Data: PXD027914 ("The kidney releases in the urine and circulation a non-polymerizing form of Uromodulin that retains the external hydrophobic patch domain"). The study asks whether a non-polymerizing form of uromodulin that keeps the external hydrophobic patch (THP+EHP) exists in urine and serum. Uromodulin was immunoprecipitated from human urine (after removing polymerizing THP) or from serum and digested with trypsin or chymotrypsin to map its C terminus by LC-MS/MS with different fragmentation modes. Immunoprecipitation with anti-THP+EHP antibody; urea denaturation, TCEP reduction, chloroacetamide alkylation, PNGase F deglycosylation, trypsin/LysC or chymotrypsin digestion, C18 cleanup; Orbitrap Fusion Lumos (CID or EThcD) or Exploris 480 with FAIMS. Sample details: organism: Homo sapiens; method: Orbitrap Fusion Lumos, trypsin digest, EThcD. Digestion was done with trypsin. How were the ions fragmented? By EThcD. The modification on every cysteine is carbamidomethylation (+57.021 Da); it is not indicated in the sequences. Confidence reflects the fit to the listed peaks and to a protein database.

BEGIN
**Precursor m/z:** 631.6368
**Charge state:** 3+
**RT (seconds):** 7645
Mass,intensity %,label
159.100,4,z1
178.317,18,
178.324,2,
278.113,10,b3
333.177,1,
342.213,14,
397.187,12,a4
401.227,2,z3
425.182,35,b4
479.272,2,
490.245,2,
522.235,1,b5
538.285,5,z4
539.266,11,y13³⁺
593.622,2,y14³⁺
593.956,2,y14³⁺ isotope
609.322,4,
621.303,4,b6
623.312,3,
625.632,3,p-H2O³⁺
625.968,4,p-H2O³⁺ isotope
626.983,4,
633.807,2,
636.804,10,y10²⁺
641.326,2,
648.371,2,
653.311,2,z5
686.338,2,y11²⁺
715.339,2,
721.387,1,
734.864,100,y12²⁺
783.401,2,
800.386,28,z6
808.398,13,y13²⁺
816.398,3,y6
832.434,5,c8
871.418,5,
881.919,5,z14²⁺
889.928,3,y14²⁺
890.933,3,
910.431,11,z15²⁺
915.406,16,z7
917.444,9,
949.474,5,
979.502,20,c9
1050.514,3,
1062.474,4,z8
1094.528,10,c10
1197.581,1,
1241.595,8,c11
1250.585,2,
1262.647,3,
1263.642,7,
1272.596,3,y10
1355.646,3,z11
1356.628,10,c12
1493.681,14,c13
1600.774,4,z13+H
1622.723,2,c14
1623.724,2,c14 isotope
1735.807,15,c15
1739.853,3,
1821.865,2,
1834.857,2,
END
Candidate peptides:
1. GGYFPVPPFDFDHEIR [99%]
Calculated monoisotopic mass: 1891.8893 Da; Mass error: -0.4 ppm; Share of listed intensity explained: 78%; Bonds covered: 14 of 15; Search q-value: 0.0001; Measured neutral mass: 1891.889 Da